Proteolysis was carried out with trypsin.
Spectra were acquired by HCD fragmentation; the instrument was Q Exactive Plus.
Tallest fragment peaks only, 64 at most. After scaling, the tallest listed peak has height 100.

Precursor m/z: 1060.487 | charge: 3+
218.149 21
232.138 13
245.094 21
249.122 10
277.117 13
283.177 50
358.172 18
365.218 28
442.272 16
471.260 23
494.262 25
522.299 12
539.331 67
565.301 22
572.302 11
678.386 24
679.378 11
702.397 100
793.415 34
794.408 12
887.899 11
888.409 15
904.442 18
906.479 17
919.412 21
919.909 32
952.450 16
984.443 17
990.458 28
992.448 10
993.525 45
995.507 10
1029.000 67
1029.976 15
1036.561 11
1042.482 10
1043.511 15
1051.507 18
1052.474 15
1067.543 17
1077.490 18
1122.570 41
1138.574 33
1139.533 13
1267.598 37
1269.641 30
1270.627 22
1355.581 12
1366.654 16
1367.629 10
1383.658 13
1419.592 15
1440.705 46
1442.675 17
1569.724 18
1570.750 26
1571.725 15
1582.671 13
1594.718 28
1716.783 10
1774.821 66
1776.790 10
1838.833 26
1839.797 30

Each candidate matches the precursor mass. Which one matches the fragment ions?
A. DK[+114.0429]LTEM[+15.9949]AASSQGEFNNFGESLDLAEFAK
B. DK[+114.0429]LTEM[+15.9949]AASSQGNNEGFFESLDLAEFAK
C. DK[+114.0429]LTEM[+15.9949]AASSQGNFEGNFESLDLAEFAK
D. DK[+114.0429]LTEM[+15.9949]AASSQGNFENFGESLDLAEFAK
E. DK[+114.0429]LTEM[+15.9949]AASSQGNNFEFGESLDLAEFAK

Which one? C, DK[+114.0429]LTEM[+15.9949]AASSQGNFEGNFESLDLAEFAK.

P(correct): 99%
Annotation: {"218.149": "y2", "358.172": "b2", "365.218": "y3", "471.260": "b3", "494.262": "y4", "565.301": "y5", "572.302": "b4", "678.386": "y6", "793.415": "y7", "906.479": "y8", "919.412": "b7", "990.458": "b8", "993.525": "y9", "1077.490": "b9", "1122.570": "y10", "1269.641": "y11", "1366.654": "y12-NH3", "1383.658": "y12", "1440.705": "y13", "1569.724": "y14", "1716.783": "y15"}